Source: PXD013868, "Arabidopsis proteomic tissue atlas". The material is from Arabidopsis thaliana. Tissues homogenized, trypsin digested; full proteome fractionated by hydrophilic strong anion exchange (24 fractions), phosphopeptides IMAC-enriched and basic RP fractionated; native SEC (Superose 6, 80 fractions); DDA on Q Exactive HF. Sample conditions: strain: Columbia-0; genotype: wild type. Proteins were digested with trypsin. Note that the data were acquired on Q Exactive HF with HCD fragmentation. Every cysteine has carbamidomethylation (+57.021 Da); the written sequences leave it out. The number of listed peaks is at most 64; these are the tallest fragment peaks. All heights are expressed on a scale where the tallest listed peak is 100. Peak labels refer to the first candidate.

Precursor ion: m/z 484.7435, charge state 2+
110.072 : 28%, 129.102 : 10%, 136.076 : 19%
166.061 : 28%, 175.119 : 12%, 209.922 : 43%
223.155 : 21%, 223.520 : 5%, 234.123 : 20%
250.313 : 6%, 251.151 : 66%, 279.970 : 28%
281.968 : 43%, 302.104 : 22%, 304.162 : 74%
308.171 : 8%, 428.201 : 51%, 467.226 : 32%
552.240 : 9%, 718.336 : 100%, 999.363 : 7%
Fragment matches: H immonium = 110.072, y1 = 175.119, a2 = 223.155, b2 = 251.151, y2 = 304.162, b3 = 308.171, y7^2+ = 428.201, y6 = 718.336
Match: LHGIEDER
Certainty: confident, 99%
Mods: none
Explained intensity: 57%
Observed mass: 967.472 Da
Order not fixed by the main ion series: I4-D6